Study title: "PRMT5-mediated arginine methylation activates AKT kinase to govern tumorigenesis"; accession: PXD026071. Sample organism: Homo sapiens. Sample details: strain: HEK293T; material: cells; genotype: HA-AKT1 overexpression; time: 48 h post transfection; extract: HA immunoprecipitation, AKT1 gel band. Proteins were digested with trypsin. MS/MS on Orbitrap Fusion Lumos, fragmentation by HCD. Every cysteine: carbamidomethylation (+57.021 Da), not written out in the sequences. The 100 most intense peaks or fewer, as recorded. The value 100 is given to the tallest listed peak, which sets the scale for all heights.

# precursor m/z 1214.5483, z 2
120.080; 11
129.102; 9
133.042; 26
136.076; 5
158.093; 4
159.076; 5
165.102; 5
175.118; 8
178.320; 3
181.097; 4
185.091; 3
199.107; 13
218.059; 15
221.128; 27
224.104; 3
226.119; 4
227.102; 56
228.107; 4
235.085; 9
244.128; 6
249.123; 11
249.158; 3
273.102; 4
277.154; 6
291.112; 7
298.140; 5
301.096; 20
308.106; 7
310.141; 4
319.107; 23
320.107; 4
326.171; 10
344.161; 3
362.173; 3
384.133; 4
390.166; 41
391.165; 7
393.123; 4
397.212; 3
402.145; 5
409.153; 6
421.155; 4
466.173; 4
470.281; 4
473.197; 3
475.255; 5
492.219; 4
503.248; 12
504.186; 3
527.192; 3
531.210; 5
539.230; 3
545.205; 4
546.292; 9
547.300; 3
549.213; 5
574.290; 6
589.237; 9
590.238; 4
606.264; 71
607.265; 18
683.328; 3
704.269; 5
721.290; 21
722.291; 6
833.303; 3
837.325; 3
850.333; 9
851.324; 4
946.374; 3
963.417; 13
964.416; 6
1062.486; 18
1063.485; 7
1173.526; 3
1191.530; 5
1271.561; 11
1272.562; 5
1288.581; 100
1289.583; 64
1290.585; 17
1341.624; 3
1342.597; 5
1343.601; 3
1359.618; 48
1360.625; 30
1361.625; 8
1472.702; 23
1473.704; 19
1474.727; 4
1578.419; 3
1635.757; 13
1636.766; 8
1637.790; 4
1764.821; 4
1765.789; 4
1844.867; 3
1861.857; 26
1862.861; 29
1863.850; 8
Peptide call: TFCGTPEYLAPEVLEDND(-h2o)YGR
How sure: probable, 85%
Also possible: none in contention
Mods: dehydration on D18; Molecular formula: C107H154N26O37S; Monoisotopic mass: 2427.0689 Da; Precursor error: +5.4 ppm; Cleavages seen: 17 of 20; Observed mass: 2427.082 Da; Order not shown by the fragments: T1-F2, D18-G20
Ion assignments: 1288.58 y11 | 606.26 y5 | 1289.58 y11 13C | 227.10 PE internal | 1359.62 y12 | 390.17 PEY internal | 1360.63 y12 13C | 1862.86 y16 13C | 221.13 a2 | 133.04 Imm-C(cam) | 1861.86 y16 | 1472.70 y13 | 319.11 CGT internal | 721.29 y6 | 301.10 CGT-H2O internal | 1473.70 y13 13C | 1062.49 y9 | 607.27 y5 13C | 1290.59 y11 13C2 | 218.06 CG internal | 963.42 y8 | 1635.76 y14 | 199.11 TP internal | 503.25 PEYL internal | 120.08 Imm-F | 1271.56 y11-NH3 | 249.12 b2 | 326.17 PEV internal | 850.33 y7 | 589.24 y5-NH3 | 1863.85 y16 13C2 | 1361.63 y12 13C2 | 1636.77 y14 13C | 175.12 y1 | 308.11 FC internal | 1063.49 y9 13C | 722.29 y6 13C | 409.15 b3 | 277.15 YL internal | 574.29 PEYLA internal | 964.42 y8 13C | 298.14 APE internal | 159.08 GT internal | 1272.56 y11-NH3 13C | 1191.53 y10 | 704.27 y6-NH3 | 136.08 Imm-Y | 549.21 b5-H2O | 1342.60 y12-NH3 | 228.11 PE internal 13C | 492.22 y4 | 158.09 y1-NH3 | 1764.82 y15 | 181.10 TP-H2O internal | 590.24 y5-NH3 13C | 466.17 b4 | 320.11 CGT internal 13C | 833.30 y7-NH3 | 683.33 PEVLED internal | 249.16 YL-CO internal | 1343.60 y12-NH3 13C | 1173.53 y10-H2O